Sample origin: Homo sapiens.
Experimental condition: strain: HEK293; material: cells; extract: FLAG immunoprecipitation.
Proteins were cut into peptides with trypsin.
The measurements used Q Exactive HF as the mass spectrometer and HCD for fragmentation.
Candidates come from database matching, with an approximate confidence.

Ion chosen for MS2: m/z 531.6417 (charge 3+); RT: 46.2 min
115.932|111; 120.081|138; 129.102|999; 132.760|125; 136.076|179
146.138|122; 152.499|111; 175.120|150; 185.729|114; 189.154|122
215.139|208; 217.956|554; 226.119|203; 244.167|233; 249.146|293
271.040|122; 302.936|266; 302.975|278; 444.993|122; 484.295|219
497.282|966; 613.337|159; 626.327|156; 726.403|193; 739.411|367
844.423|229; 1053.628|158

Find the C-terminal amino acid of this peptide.
Arginine, written R.

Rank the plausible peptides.
KNQIEIKLEPPQR (prob. 0.99)

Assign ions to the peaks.
497.282 = y4; 739.411 = y6; 249.146 = y4++; 484.295 = b4; 226.119 = b2-NH3; 613.337 = b5; 626.327 = y5; 175.120 = y1

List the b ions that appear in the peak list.
b4 and b5.

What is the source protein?
TGF-beta-activated kinase 1 and MAP3K7-binding protein 2 (TAB2, Q9NYJ8), residues 323 to 335.